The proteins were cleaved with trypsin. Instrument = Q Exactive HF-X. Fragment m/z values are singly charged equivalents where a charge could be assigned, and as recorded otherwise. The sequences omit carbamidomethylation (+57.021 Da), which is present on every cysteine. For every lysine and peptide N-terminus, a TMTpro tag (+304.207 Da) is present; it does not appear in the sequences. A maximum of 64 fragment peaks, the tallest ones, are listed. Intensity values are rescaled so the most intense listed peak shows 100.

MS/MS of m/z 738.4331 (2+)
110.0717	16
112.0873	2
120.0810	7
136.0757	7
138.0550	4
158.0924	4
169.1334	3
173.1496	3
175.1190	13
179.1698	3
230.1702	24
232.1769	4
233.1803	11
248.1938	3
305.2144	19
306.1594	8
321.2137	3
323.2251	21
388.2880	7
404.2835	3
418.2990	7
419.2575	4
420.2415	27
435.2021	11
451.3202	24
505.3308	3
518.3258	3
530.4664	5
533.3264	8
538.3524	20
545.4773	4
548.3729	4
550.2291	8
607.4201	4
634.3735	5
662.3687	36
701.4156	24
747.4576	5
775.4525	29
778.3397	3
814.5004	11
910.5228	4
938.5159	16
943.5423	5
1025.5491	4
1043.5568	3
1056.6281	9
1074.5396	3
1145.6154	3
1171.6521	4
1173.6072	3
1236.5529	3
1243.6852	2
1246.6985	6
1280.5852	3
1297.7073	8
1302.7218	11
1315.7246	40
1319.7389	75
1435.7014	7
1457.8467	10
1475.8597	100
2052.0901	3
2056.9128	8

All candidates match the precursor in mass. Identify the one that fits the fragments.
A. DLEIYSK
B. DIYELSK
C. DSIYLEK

A, that is, DLEIYSK. Matched b and y fragment ions: 12 for A, 8 for B and 4 for C.

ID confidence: confident
Peak labels:
  136.0757 Y immonium
  305.2144 cleaved tag
  420.2415 b1
  451.3202 y1
  505.3308 a2
  533.3264 b2
  538.3524 y2
  634.3735 a3
  662.3687 b3
  701.4156 y3
  747.4576 a4
  775.4525 b4
  814.5004 y4
  910.5228 a5
  938.5159 b5
  943.5423 y5
  1025.5491 b6
  1056.6281 y6
  1475.8597 parent